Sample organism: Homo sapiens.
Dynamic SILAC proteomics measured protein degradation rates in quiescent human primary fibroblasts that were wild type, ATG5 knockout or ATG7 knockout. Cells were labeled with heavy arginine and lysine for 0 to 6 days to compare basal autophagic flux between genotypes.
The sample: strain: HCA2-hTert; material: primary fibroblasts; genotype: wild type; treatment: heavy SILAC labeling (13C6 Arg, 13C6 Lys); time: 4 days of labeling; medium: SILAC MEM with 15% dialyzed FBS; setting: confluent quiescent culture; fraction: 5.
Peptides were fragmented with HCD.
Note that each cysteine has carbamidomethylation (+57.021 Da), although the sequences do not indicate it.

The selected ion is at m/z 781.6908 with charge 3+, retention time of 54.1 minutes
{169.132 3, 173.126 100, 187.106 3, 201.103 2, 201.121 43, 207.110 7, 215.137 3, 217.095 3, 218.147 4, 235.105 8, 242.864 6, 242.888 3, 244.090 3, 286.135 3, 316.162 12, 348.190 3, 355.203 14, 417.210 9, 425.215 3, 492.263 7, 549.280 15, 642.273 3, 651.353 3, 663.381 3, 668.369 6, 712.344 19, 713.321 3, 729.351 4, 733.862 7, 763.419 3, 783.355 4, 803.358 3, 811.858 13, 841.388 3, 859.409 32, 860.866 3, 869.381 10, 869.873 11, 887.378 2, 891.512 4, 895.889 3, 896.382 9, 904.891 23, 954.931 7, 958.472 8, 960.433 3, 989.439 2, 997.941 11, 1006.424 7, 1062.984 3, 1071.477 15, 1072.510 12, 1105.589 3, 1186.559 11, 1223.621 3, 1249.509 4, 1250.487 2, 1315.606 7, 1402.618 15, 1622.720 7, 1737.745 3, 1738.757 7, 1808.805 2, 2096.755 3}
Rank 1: TVFSVADGYSENNVFYGHHAK at M+1
ID confidence: good, 90%
Modifications: none | Calculated monoisotopic mass: 2341.0764 Da | Share of listed intensity explained: 79% | Bond coverage: 17 of 20 | Protein match: WD repeat-containing protein 1 (WDR1, O75083) | Organism: Homo sapiens | Measured neutral mass: 2342.051 Da (M+1 peak)
Fragment assignments: 173.13 -> a2, 187.11 -> int SV, 201.12 -> b2, 207.11 -> int FS-28, 217.10 -> int FS-18, 218.15 -> y2, 235.11 -> int FS, 244.09 -> int EN, 286.14 -> int VAD, 348.19 -> b3, 355.20 -> y3, 417.21 -> b4-18, 492.26 -> y4, 549.28 -> y5, 712.34 -> y6, 783.36 -> y13^2, 803.36 -> y14-17^2, 811.86 -> y14^2, 859.41 -> y7, 860.87 -> y15-17^2, 869.38 -> y15^2, 895.89 -> y16-18^2, 896.38 -> y16-17^2, 904.89 -> y16^2, 958.47 -> y8, 989.44 -> y18-17^2, 997.94 -> y18^2, 1071.48 -> y19^2, 1072.51 -> y9, 1186.56 -> y10, 1315.61 -> y11, 1402.62 -> y12, 1622.72 -> y14, 1737.75 -> y15, 1738.76 -> y15+i, 1808.81 -> y16